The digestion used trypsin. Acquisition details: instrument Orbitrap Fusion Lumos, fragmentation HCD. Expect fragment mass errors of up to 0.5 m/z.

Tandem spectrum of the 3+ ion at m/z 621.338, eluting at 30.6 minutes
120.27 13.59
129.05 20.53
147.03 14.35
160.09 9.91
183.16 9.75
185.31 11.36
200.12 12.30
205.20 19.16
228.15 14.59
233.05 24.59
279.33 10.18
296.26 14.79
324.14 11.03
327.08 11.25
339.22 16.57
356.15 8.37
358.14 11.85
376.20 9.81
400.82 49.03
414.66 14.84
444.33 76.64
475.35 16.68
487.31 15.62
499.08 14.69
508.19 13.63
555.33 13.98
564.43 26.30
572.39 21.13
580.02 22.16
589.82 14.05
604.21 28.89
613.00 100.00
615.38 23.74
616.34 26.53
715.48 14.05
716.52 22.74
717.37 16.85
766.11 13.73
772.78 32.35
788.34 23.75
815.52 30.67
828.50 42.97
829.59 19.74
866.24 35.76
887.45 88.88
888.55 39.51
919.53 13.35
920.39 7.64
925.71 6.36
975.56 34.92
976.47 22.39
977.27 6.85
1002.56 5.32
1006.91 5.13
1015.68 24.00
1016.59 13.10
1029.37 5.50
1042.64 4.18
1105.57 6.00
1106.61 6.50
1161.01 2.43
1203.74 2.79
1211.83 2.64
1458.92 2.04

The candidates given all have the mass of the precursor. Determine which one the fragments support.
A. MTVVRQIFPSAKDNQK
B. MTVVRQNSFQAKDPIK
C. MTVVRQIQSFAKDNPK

A
Matches among the b and y ions: 15 for A, 9 for B and 10 for C.

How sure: confident, 99%
Marked peaks: 120.27: immonium F | 129.05: y1-H2O | 147.03: y1 | 205.20: a2 | 233.05: b2 | 358.14: b6(2+) | 414.66: b7(2+) | 444.33: y8(2+) | 487.31: y4-NH3 | 715.48: b6 | 716.52: y12(2+) | 766.11: y13(2+) | 815.52: y14(2+) | 828.50: b7 | 829.59: b7 iso1 | 866.24: y15(2+) | 887.45: y8 | 888.55: y8 iso1 | 975.56: b8 | 976.47: b8 iso1